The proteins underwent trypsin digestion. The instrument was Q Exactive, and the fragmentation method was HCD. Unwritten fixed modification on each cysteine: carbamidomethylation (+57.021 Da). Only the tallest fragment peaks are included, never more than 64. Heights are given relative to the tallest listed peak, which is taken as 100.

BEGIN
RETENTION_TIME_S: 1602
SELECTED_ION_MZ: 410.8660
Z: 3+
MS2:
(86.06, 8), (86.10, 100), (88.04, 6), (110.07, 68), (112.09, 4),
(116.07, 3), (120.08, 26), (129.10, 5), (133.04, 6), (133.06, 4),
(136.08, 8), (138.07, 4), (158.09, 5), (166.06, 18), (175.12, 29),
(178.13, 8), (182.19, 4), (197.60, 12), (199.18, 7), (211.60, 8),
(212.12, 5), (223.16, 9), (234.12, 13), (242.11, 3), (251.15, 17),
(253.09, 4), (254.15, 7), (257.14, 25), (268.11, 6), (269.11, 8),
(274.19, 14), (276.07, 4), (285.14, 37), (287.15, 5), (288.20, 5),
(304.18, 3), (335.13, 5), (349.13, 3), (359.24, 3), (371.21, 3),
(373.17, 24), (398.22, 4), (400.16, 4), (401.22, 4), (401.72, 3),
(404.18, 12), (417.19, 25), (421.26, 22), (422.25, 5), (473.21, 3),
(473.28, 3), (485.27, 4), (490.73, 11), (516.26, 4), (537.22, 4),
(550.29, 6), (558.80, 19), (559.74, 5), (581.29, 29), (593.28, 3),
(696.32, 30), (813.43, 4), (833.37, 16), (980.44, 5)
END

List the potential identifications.
LHFHDCFVR [99%]

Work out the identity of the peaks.
175.12 (y1); 274.19 (y2); 421.26 (y3); 581.29 (y4); 696.32 (y5); 833.37 (y6); 417.19 (y6 2+); 980.44 (y7); 490.73 (y7 2+); 373.17 (y8 3+); 251.15 (b2); 398.22 (b3); 158.09 (y1-NH3); 223.16 (a2); 253.09 (HD internal); 257.14 (HF-CO internal); 276.07 (DC internal); 285.14 (HF internal); 400.16 (FHD internal); 537.22 (HFHD internal); 86.10 (immonium L/I); 88.04 (immonium D); 110.07 (immonium H); 112.09 (immonium R-NH3); 120.08 (immonium F); 133.04 (immonium C(cam))